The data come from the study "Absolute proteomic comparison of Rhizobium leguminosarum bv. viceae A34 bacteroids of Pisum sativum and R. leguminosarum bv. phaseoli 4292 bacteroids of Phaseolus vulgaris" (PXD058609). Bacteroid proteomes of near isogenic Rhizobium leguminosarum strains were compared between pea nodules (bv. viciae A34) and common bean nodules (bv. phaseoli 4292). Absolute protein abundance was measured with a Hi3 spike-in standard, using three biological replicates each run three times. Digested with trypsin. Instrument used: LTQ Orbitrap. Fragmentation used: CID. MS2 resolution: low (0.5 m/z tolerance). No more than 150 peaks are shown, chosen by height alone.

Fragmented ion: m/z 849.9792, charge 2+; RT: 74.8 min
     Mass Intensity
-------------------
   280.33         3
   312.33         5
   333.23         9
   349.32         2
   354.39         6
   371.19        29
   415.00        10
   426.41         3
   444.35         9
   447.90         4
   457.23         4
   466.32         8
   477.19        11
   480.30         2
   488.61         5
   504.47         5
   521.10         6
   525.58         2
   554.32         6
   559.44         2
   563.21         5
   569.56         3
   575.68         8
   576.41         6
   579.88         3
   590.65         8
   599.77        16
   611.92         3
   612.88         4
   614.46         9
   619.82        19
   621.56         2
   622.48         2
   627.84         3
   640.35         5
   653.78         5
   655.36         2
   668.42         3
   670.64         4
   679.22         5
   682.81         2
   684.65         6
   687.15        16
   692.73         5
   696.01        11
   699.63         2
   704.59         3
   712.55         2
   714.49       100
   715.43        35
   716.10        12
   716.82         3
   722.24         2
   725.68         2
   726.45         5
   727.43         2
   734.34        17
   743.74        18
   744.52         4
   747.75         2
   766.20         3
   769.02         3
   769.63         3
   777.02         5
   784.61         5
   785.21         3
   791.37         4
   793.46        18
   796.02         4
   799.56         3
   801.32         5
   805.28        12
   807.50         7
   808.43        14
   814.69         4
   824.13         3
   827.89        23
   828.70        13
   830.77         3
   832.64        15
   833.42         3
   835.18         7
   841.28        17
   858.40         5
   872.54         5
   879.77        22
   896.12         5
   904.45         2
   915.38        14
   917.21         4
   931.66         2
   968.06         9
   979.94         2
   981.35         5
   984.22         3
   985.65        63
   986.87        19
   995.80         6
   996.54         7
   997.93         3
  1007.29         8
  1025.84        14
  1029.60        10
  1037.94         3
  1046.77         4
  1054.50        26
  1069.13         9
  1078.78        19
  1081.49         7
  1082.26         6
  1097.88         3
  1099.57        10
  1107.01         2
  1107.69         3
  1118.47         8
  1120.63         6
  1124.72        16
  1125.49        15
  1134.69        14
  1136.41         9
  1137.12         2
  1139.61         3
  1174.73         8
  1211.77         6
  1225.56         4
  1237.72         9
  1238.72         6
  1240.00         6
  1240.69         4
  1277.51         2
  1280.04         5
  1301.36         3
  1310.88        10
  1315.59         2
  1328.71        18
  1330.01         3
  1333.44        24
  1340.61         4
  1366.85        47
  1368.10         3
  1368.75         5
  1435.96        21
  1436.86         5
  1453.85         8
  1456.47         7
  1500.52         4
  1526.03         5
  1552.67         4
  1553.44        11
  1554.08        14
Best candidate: TIRPMDLPTVIESVK
How sure: almost certain
Modifications: none; Precursor error: +3.1 ppm; Explained intensity: 34%; Bonds covered: 8 of 14; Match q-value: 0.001; Residues the ladder does not order: T1-R3, P4-D6, P8-T9, V14-K15
Peaks accounted for:
mz,ion
333.23,y3
354.39,b3-NH3
371.19,b3
444.35,y4-H2O
575.68,y5
714.49,b6
715.43,b6 iso1
841.28,prec-H2O++
872.54,y8
985.65,y9
1025.84,b9
1107.69,b10-NH3
1124.72,b10
1237.72,b11
1238.72,b11 iso1
1310.88,y12-H2O
1328.71,y12
1366.85,b12
1435.96,b13-H2O
1453.85,b13